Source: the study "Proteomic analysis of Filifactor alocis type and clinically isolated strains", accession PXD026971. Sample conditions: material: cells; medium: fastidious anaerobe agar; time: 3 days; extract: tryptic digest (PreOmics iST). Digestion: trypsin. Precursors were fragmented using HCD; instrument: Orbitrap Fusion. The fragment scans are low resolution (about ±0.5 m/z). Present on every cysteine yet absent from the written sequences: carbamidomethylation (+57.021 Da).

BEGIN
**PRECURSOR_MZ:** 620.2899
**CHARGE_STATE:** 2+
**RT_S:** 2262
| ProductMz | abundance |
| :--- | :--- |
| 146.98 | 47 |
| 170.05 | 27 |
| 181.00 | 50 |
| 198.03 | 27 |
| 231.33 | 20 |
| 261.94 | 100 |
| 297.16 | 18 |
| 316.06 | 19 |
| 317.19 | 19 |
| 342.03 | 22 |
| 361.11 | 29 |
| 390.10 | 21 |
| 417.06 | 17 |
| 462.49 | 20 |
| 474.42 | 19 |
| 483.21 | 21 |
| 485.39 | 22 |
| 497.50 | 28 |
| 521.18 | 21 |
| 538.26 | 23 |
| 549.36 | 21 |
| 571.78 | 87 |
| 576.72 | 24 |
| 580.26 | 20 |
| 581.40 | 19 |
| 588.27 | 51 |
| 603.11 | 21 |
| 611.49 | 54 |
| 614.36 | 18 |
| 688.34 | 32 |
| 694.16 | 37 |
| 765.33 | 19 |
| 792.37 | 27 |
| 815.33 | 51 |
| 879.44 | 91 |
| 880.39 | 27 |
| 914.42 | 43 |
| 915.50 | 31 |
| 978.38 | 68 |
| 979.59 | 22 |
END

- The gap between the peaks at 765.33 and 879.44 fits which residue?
  Gap of 114.11 observed, consistent with residue mass 114.04 for asparagine (N).

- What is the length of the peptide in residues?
  It has 11 residues.

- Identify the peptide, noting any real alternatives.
  NM(ox)VNATM(ox)EGLK (0.99)

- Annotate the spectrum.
  y1 at 146.98 | b2 at 261.94 | y5(2+) at 297.16 | y3 at 317.19 | b3 at 361.11 | precursor-H2O(2+) at 611.49 | y6 at 694.16 | y7 at 765.33 | y8 at 879.44 | y8 isotope at 880.39 | y9 at 978.38